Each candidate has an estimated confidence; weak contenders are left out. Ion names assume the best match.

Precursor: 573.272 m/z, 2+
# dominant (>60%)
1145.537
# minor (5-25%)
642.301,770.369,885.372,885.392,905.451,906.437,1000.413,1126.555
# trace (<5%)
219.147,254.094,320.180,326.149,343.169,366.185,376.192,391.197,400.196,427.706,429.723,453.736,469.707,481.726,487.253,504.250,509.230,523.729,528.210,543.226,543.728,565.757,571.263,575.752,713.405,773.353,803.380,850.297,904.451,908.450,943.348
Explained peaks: 504.250 is y(4), 803.380 is y(7), 343.169 is b(3), 571.263 is b(5), 642.301 is b(6), 770.369 is b(7), 885.392 is b(8), 326.149 is b(3)-NH3, 1145.537 is precursor
ID: GERPMAQDNK - 99%
Mods: none; Monoisotopic mass: 1144.5295 Da; Bonds covered: 5 of 9; Source protein: Chaperone protein DnaK (dnaK, P20442); Organism: Caulobacter vibrioides; Specificity: one end was not made by the enzyme

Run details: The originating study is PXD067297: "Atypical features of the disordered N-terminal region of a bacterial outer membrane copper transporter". Species: Caulobacter vibrioides NA1000. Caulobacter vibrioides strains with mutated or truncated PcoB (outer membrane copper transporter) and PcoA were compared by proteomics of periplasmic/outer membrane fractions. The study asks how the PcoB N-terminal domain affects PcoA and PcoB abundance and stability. Conditions of this sample: strain: NA1000; medium: PYE. Enzymatic digestion was performed using trypsin. Data acquired on timsTOF Pro.